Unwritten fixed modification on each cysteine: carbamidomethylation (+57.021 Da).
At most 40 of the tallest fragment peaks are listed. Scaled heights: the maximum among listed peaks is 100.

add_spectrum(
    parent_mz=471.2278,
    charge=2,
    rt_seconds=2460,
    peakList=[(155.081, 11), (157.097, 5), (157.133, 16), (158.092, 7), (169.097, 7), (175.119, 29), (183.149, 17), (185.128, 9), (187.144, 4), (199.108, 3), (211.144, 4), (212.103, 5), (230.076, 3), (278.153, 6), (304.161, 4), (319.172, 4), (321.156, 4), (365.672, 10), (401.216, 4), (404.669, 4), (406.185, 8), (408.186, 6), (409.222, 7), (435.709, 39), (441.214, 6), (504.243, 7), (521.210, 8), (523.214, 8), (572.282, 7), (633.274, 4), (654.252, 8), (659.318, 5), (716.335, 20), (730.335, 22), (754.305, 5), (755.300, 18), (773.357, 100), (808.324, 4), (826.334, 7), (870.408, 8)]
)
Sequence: APGGSYAYR
Confidence: very high
Other candidates: none close
Calculated mass: 940.4403 Da | Matched intensity: 55% | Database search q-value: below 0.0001 | Protein match: Oxidoreductase, short-chain dehydrogenase/reductase family (SPO3051, Q5LP01) | Observed mass: 940.441 Da
Peak annotations: 175.119 (y1); 409.222 (y3); 572.282 (y4); 659.318 (y5); 716.335 (y6); 773.357 (y7); 870.408 (y8); 435.709 (y8++); 169.097 (b2); 158.092 (y1-NH3); 321.156 (y2-NH3); 155.081 (PG internal); 212.103 (PGG internal)

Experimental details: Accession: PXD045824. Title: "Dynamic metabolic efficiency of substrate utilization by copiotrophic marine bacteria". Organisms in this study: Alteromonas macleodii and Ruegeria pomeroyi DSS-3. Sample details: strain: DSS-3; material: cells; medium: acetate. Peptides were produced with trypsin as the protease. Which instrument? Orbitrap Fusion.